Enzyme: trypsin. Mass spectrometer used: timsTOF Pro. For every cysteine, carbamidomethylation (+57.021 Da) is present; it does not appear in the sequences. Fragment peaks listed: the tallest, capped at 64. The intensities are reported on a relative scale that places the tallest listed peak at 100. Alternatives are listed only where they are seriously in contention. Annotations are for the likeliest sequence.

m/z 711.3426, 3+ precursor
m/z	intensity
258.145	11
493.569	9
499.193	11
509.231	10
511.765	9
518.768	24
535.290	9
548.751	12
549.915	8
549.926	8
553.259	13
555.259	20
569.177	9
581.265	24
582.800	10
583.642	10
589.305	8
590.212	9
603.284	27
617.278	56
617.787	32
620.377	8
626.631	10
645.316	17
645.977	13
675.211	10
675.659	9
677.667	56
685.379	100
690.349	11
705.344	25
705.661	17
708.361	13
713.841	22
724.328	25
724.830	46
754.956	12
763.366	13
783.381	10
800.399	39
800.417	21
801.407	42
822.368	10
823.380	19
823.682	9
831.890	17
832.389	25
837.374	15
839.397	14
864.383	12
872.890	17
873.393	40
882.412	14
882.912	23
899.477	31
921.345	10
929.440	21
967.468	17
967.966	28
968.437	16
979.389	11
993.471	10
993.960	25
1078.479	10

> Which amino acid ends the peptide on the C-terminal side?
That is lysine (K).

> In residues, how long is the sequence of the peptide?
19 residues long.

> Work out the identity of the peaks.
258.15 (y2-17), 499.19 (internal HTME), 518.77 (y9^2), 548.75 (b10^2), 582.80 (y10^2), 589.31 (b6-18), 617.28 (b11^2), 645.32 (y17^3), 677.67 (y18^3), 685.38 (y6), 690.35 (b7-18), 705.34 (prec-18^3), 705.66 (prec-17^3), 708.36 (b7), 724.33 (b13^2), 763.37 (y13^2), 783.38 (y7-17), 800.42 (y7), 823.38 (y14-17^2), 831.89 (y14^2), 832.39 (y14^2 iso1), 837.37 (b15^2), 839.40 (b8), 864.38 (b16-17^2), 872.89 (b16^2), 873.39 (y15-18^2), 882.41 (y15^2), 882.91 (y15^2 iso1), 899.48 (y8), 929.44 (b17^2), 967.47 (y17^2), 967.97 (y17^2 iso1), 968.44 (b9), 993.47 (b18^2), 1078.48 (b10-18)

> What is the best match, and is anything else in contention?
1. TPGLTHTMEQHVDPEALQK: high